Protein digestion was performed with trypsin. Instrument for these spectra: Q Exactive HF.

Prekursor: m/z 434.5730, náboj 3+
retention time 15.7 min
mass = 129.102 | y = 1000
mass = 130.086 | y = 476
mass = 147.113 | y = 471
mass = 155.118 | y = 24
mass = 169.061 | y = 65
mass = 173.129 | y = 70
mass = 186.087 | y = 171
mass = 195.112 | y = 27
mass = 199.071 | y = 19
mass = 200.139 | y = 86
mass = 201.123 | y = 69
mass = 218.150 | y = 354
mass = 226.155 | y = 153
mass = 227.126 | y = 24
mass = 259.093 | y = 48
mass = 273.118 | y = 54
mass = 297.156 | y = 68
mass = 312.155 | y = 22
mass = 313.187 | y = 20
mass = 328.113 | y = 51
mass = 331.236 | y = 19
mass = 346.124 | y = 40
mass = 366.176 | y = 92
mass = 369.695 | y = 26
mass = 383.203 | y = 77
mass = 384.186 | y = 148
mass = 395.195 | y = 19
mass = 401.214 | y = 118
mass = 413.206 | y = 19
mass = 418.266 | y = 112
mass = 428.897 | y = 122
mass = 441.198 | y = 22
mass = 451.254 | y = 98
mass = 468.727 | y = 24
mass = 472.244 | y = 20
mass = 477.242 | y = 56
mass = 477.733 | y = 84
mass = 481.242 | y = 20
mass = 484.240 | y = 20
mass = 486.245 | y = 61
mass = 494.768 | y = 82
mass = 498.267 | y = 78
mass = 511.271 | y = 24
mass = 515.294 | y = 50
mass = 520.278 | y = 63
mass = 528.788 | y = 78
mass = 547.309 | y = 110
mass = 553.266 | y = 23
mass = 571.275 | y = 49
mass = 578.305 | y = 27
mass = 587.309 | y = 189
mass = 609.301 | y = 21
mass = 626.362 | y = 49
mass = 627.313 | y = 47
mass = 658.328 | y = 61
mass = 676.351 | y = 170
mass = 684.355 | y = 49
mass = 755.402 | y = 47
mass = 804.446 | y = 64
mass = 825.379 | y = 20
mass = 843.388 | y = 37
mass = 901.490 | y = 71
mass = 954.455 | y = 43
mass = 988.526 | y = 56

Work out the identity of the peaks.
147.11  y1 +K
218.15  y2 +A
331.24  y3 +I
418.27  y4 +S
547.31  y5 +E
676.35  y6 +E
804.45  y7 +K
901.49  y8 +P
451.25  y8^2
988.53  y9 +S
494.77  y9^2
587.31  y11^2 +GQ
401.21  b4
498.27  b5 +P
626.36  b6 +K
755.40  b7 +E
486.25  b9^2 +ES
578.31  b11^2 +IA
129.10  y1-H2O
130.09  y1-NH3
200.14  y2-H2O
201.12  y2-NH3
297.16  b3-NH3
383.20  b4-H2O
384.19  b4-NH3
481.24  b5-NH3
369.70  b7-NH3^2
954.46  b9-NH3
477.24  b9-H2O^2
477.73  b9-NH3^2
428.90  parent-NH3^3
186.09  GQ internal
226.16  PK internal
259.09  EE internal
273.12  GQS internal
313.19  SPK internal
328.11  EES-H2O internal
346.12  EES internal
484.24  PKEE internal
571.28  PKEES internal
684.36  PKEESI internal

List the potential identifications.
KGQSPKEESIAK
Match confidence: very high

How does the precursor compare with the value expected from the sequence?
Expected m/z 434.5735; deviation -1.2 ppm.

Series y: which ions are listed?
y1, y2, y3, y4, y5, y6, y7, y8, y9 and y11.

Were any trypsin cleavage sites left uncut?
2 (after K1 and K6).

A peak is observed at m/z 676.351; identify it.
m/z 676.351, ion y6, the last 6 residues (EESIAK), charge 1+.